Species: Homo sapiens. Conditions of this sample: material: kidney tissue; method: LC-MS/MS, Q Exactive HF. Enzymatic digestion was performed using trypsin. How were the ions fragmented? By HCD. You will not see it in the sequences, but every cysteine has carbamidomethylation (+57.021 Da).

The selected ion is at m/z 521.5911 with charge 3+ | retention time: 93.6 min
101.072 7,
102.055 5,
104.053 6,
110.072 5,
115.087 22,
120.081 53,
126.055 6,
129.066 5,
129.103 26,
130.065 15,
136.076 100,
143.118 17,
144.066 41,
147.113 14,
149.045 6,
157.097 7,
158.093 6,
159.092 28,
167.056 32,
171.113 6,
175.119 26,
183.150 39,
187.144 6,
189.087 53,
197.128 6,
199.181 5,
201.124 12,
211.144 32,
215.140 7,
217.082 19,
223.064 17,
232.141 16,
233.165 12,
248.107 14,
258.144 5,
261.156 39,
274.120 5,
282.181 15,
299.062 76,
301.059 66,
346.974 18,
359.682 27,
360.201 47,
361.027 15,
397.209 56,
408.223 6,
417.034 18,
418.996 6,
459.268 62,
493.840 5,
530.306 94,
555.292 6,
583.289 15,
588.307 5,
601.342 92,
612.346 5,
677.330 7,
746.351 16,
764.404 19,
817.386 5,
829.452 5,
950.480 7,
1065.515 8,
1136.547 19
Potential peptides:
1. DTPLADWYAAVQGR [very strong, 99%]
Calculated monoisotopic mass: 1561.7525 Da
Peak identities:
* 101.072 = imm. Q
* 136.076 = imm. Y
* 143.118 = internal AV-CO
* 158.093 = y1-NH3+
* 159.092 = imm. W
* 171.113 = internal AV
* 175.119 = y1+
* 183.150 = internal PL-CO
* 189.087 = a2+
* 211.144 = internal PL
* 217.082 = b2+
* 232.141 = y2+
* 282.181 = internal PLA
* 360.201 = y3+
* 397.209 = internal PLAD
* 459.268 = y4+
* 530.306 = y5+
* 583.289 = internal PLADW
* 601.342 = y6+
* 746.351 = internal PLADWY
* 764.404 = y7+
* 950.480 = y8+
* 1065.515 = y9+
* 1136.547 = y10+